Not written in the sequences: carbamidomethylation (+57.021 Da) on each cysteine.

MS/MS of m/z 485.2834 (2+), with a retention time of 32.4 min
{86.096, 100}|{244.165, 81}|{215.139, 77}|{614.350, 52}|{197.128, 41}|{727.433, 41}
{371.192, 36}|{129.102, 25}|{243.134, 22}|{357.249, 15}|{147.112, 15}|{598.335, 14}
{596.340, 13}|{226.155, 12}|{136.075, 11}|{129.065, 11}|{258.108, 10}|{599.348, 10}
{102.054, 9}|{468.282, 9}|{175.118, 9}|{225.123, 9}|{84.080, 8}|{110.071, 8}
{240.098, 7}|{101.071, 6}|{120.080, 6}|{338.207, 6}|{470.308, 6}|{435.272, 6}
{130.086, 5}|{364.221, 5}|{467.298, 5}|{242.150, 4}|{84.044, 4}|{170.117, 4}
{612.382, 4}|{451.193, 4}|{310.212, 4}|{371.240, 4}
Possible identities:
- EIIEQLPK (0.99)
Mass error: -2.1 ppm
Share of listed intensity explained: 80%
Fragment annotation: 84.044 [immonium E-H2O], 84.080 [immonium K-NH3], 86.096 [immonium L/I], 101.071 [immonium Q], 102.054 [a1], 129.102 [y1-H2O], 130.086 [y1-NH3], 147.112 [y1], 215.139 [a2], 225.123 [b2-H2O], 226.155 [y2-H2O], 240.098 [internal EQ-H2O], 242.150 [internal QL], 243.134 [b2], 244.165 [y2], 258.108 [internal EQ], 338.207 [b3-H2O], 357.249 [y3], 364.221 [y6^2+], 371.192 [internal IEQ], 467.298 [y4-H2O], 468.282 [y4-NH3], 596.340 [y5-H2O], 614.350 [y5], 727.433 [y6]
Another precursor seems to contribute: RTLVEAGKYFLR (3+, m/z 484.95): 175.118 [y1], 371.240 [b3], 435.272 [y3], 470.308 [b4], 598.335 [y4], 599.348 [b5]

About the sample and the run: The origin of the sample is Prevotella intermedia ATCC 25611 = DSM 20706. Recorded for this sample: strain: ATCC 25611; medium: brain-heart infusion and tryptic soy broth with hemin, vitamin K and cysteine; time: 24 h growth. Proteolysis: trypsin. The mass spectrometer was Orbitrap Fusion Lumos.